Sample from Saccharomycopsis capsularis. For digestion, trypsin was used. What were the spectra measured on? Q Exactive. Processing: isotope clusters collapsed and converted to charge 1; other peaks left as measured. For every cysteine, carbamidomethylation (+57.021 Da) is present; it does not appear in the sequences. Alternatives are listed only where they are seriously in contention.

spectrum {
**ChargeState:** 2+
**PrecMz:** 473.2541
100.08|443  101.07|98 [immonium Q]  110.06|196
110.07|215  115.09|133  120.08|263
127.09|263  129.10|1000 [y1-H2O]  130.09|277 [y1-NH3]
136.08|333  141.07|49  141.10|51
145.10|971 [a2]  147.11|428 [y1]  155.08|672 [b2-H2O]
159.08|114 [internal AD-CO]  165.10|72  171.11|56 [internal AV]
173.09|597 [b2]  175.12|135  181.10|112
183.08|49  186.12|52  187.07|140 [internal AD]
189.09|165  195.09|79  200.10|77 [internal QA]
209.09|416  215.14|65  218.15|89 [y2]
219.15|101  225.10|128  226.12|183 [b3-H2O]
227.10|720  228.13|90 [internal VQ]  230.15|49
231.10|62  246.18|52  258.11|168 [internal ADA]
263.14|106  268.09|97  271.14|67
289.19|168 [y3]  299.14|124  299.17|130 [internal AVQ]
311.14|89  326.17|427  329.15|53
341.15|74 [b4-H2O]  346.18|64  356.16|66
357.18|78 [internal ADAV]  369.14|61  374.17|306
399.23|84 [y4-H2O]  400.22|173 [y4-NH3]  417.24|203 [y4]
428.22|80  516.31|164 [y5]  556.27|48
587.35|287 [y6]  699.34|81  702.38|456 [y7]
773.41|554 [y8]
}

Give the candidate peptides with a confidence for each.
ATADAVQAAK
Conf.: 99%

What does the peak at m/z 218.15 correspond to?
m/z 218.15: y2, the last 2 residues (AK), charge 1+.

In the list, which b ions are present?
b2.

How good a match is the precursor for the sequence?
Calculated m/z: 473.2536; error: +1.0 ppm.